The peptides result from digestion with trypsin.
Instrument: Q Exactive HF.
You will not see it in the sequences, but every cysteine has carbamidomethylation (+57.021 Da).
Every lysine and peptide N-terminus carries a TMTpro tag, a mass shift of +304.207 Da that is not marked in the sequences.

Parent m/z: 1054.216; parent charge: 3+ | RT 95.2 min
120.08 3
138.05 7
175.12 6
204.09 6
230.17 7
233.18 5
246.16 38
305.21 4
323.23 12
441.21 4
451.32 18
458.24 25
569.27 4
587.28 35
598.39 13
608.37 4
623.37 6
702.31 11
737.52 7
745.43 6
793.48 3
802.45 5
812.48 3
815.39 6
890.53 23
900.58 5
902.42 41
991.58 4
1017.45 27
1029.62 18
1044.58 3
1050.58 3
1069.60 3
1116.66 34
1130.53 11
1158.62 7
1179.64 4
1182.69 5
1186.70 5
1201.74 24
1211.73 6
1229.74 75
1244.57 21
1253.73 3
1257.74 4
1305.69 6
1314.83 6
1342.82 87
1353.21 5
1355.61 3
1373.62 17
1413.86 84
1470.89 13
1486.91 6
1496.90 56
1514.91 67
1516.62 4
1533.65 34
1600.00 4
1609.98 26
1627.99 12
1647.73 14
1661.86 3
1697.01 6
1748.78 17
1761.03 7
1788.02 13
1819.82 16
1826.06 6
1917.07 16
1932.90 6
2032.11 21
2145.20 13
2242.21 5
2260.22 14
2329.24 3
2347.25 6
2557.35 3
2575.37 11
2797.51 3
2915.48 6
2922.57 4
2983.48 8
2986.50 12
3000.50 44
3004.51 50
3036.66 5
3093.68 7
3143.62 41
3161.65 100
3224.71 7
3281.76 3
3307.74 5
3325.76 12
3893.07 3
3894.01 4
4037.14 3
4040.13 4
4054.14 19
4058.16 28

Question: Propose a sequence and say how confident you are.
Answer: KYESIIATLCENLDSLDEPDAR [secure]

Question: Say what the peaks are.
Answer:
m/z 1342.82: b6
m/z 1413.86: b7
m/z 1229.74: b5
m/z 1514.91: b8
m/z 1496.90: b8-H2O
m/z 902.42: y8
m/z 246.16: y2
m/z 587.28: y5
m/z 1533.65: y13
m/z 1116.66: b4
m/z 1017.45: y9
m/z 1609.98: b9-H2O
m/z 458.24: y4
m/z 1201.74: a5
m/z 1244.57: y11
m/z 1029.62: b3
m/z 1373.62: y12
m/z 1917.07: b11
m/z 1788.02: b10
m/z 1627.99: b9
m/z 1130.53: y10
m/z 702.31: y6
m/z 737.52: b1
m/z 815.39: y7
m/z 175.12: y1
m/z 1314.83: a6
m/z 1211.73: b5-H2O
m/z 1486.91: a8
m/z 2915.48: b20
m/z 2242.21: b14-NH3
m/z 900.58: b2
m/z 305.21: cleaved tag
m/z 1516.62: y13-NH3
m/z 1600.00: a9
m/z 441.21: y4-NH3
m/z 569.27: y5-H2O
m/z 1355.61: y12-H2O
m/z 2329.24: b15-NH3
m/z 2557.35: b17-NH3

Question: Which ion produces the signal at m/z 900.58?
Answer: That peak, m/z 900.58, is b2: the first 2 residues (KY), charge 1+.

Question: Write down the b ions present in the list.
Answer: b1, b2, b3, b4, b5, b6, b7, b8, b9, b10, b11 and b20.

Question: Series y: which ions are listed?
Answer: y1, y2, y4, y5, y6, y7, y8, y9, y10, y11, y12 and y13.

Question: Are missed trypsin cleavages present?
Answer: 1, after K1.